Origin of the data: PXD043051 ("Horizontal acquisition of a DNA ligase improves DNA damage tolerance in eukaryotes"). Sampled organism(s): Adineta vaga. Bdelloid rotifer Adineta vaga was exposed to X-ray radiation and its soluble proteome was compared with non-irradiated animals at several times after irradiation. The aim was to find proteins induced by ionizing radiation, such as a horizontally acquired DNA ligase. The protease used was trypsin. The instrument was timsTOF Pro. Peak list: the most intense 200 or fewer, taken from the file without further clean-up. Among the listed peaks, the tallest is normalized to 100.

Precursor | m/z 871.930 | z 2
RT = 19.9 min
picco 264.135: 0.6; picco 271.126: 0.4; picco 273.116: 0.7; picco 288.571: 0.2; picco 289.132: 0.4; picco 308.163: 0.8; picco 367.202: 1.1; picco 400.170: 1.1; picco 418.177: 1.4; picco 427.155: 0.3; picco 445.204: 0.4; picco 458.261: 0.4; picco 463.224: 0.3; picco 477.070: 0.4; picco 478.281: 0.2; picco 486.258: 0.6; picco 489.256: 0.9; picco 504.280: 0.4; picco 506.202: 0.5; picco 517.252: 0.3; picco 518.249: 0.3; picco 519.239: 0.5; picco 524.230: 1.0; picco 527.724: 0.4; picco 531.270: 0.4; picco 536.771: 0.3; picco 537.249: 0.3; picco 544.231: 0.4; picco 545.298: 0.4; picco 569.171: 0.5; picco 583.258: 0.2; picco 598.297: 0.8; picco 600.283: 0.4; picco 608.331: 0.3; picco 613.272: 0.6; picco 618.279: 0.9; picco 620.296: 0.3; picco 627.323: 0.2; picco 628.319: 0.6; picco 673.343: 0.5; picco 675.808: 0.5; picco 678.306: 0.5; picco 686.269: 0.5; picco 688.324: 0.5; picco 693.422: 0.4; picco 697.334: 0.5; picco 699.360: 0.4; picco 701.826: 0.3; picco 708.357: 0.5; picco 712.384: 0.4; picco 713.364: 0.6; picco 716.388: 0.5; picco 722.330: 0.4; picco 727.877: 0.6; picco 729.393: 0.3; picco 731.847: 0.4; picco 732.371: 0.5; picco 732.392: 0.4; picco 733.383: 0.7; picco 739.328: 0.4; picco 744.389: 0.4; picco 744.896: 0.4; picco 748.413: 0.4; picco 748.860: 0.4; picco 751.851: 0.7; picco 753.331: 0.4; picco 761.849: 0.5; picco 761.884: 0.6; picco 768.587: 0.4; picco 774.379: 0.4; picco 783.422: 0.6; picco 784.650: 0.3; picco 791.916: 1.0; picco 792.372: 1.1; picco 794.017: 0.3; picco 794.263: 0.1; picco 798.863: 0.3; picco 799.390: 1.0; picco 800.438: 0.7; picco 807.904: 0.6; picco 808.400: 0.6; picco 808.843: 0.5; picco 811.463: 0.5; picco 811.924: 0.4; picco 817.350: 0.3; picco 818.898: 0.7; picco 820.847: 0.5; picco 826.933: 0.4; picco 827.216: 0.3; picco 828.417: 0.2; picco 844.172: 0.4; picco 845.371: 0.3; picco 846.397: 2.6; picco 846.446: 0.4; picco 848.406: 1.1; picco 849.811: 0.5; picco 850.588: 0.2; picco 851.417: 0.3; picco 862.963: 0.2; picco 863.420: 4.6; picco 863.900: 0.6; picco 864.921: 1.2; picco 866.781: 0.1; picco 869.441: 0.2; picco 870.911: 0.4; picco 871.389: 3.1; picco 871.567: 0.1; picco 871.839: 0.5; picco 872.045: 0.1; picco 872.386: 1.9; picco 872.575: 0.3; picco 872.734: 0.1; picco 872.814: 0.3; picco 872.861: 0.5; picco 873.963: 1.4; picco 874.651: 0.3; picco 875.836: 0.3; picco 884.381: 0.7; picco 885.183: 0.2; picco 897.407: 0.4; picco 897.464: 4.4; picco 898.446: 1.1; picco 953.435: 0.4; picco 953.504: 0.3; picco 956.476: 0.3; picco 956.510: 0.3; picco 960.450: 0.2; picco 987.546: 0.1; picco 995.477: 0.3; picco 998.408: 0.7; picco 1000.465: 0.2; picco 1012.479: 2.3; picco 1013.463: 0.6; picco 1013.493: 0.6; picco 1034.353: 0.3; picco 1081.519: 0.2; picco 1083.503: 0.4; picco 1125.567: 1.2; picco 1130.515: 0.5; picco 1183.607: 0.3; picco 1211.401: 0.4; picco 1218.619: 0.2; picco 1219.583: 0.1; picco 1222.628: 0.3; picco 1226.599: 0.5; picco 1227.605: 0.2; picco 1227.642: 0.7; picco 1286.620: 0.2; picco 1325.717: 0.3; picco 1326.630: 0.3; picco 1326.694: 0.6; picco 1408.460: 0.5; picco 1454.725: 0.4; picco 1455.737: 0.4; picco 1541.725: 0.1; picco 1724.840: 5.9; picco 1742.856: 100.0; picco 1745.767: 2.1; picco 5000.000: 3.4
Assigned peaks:
y3 +YGK 367.20
y5 +PY 627.32
y6 +R 783.42
y7 +N 897.46
y8 +D 1012.48
y9 +I 1125.57
y10 +T 1226.60
y12 +EV 1454.73
y12^2 727.88
y13^2 +K 791.92
b2 +C[Carbamidomethyl]K 289.13
b3 +E 418.18
b4 +V 517.25
b7 +TID 846.40
b8 +N 960.45
b13^2 798.86
y8-17 995.48
b2-18 271.13
b3-18 400.17
b5-18 600.28
b6-18 713.36
b10-18^2 598.30
b12-17^2 761.85
prec-17^2 863.42
prec 1742.86
y10 isotope 1227.61
y12 isotope 1455.74
Candidate peptides: {"C[Carbamidomethyl]KEVTIDNRPYYGK": "very likely"}
Formula: C76H119N21O24S
Monoisotopic mass: 1741.8458 Da
Matched intensity: 63%
Bond coverage: 11 of 13
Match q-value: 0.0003
Neutral mass: 1741.845 Da
Order not shown by the fragments: P10-Y11, Y12-G13